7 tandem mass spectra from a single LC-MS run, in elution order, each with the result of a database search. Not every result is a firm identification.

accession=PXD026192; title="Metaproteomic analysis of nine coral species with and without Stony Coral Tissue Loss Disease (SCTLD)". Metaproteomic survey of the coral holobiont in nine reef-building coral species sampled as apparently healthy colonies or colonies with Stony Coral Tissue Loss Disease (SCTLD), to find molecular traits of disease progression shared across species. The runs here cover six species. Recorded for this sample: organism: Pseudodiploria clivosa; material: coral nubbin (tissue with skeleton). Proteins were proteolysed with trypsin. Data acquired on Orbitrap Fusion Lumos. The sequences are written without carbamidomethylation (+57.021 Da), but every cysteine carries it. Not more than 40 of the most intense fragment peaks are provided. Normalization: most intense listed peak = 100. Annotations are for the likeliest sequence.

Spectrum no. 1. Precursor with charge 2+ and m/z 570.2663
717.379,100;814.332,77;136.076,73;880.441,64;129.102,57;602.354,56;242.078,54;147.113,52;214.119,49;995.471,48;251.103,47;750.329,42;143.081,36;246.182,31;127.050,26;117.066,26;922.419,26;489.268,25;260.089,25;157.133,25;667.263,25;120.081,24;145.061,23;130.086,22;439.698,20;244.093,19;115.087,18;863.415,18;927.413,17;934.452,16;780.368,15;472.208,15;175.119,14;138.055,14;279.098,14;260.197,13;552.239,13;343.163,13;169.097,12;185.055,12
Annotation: y1 +K = 147.11, y2 +V = 246.18, y4 +NE = 489.27, y5 +L = 602.35, y6 +N[+0.9840] = 717.38, y7 +Y = 880.44, y8 +D = 995.47, b2 +GS = 145.06, b3 +D = 260.09, y1-18 = 129.10, y1-17 = 130.09, y7-17 = 863.42, b2-18 = 127.05, b3-18 = 242.08, a2 = 117.07, int(NE) = 244.09, int(DY-28) = 251.10, int(DY) = 279.10, int(N[+0.9840]LN) = 343.16, int(N[+0.9840]LNE) = 472.21, imm Y = 136.08
Candidate peptides:
- GSDYN[+0.9840]LNEVK [high]
Elemental formula: C48H74N12O20
Calculated monoisotopic mass: 1138.5142 Da

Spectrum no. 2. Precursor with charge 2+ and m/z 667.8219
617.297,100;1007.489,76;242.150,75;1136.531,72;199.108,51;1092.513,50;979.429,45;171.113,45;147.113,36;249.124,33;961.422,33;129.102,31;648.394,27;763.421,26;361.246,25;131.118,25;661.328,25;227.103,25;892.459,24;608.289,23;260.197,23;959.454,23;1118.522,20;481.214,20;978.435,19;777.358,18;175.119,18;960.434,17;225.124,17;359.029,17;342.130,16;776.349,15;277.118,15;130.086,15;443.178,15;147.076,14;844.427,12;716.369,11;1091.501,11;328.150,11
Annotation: -
Candidate peptides: not identified

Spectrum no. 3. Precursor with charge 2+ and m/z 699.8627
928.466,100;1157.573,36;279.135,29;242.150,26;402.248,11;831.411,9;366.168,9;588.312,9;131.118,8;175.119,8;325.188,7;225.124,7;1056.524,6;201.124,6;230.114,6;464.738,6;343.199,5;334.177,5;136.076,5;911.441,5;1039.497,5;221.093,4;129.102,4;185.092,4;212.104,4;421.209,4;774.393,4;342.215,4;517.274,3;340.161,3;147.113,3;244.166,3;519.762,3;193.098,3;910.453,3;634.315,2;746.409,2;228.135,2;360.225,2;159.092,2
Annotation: y1 +R = 175.12, y3 +NL = 402.25, y4 +N[+0.9840] = 517.27, y5 +A = 588.31, y6 +W = 774.39, y7 +G = 831.41, y8 +P = 928.47, y8(2+) = 464.74, y9 +Q = 1056.52, y10 +T = 1157.57, b2 +IQ = 242.15, b3 +T = 343.20, y8-17 = 911.44, y9-17 = 1039.50, y11-18(2+) = 634.32, b2-17 = 225.12, b3-18 = 325.19, int(QT-18) = 212.10, int(NL) = 228.14, int(QT) = 230.11, imm W = 159.09
Candidate peptides:
- IQTQPGWAN[+0.9840]NLR [high]
Elemental formula: C61H95N19O19
Calculated monoisotopic mass: 1397.7052 Da

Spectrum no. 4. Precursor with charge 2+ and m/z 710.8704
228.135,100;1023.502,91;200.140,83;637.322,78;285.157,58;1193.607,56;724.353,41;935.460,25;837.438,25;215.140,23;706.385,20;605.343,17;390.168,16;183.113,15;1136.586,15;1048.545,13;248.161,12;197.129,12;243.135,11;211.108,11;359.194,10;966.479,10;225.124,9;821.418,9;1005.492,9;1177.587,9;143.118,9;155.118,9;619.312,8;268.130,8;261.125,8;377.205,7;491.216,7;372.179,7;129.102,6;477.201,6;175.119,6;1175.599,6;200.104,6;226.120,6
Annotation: y1 +R = 175.12, y5 = 605.34, y6 +T = 706.39, y7 +D = 821.42, y8 +N = 935.46, y9 +I = 1048.55, y10 +E = 1177.59, b2 +EL = 243.14, b3 +E = 372.18, y11-17(2+) = 637.32, b2-18 = 225.12, a2 = 215.14, int(DTPY) = 477.20
Candidate peptides:
- ELEINDTPYGLR selected as M+1 [fairly high]
Elemental formula: C62H98N16O22
Calculated monoisotopic mass: 1418.7042 Da

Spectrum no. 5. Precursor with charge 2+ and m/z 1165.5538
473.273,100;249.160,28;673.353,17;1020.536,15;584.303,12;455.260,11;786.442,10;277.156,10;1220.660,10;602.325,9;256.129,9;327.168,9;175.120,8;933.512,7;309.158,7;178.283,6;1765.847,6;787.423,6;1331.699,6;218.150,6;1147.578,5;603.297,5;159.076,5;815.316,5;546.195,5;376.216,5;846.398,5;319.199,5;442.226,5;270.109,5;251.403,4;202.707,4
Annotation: y2 +AK = 218.15, y3 +T = 319.20, y4 +G = 376.22, y5 +P = 473.27, y6 +E = 602.33, y7 +A = 673.35, y8 +L = 786.44, y9 +F = 933.51, y10 +S = 1020.54, y12 +SI = 1220.66, y18 = 1765.85, b2 +YI = 277.16, y5-18 = 455.26, y6-18 = 584.30, y13-17 = 1331.70, y17-17(2+) = 846.40, a2 = 249.16, int(GT) = 159.08, int(PGT) = 256.13, int(PGTA) = 327.17
Candidate peptides:
- YIGTEGGGMDQSISFLAEPGTAK selected as M+1 [high]
Elemental formula: C101H157N25O36S
Calculated monoisotopic mass: 2328.0944 Da

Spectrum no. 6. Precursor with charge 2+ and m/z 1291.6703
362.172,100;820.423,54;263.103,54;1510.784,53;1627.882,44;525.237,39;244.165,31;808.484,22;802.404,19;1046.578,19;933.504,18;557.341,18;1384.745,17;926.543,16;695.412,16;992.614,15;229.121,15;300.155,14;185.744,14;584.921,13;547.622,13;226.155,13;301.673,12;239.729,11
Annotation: y2 +PK = 244.17, y8 = 820.42, y9 +L = 933.50, y10 +L = 1046.58, y15 = 1627.88, b2 +DF = 263.10, b3 +V = 362.17, b4 +Y = 525.24, y2-18 = 226.16, y8-18 = 802.40, y13-18 = 1384.75, int(PKDQLL) = 695.41
Candidate peptides:
- DFVYVSQDPKDQLLLGPAYSTPK selected as M+1 [fairly high]
Elemental formula: C119H181N27O37
Calculated monoisotopic mass: 2580.3112 Da

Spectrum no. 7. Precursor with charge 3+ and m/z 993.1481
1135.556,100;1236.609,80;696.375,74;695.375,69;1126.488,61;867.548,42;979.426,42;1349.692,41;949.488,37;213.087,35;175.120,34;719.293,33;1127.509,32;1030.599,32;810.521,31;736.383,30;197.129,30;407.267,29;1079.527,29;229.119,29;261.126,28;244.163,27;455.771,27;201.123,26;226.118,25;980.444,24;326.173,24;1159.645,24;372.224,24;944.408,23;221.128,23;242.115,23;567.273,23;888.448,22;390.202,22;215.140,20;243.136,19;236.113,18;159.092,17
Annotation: y3 +FLK = 407.27, y6 +EEA = 736.38, y8 +NV = 949.49, y10 +GE = 1135.56, y11 +T = 1236.61, y12 +L = 1349.69, b6 = 719.29, b8 +IM[+15.9949] = 979.43, b9 +F = 1126.49, int(FLE) = 390.20
Candidate peptides:
- FAQENEIM[+15.9949]FLETSALTGENVEEAFLK selected as M+1 [low]
- FAQENELM[+15.9949]FLETSALTGENVEEAFLK selected as M+1 [low]
Mass alone cannot separate the I and L versions.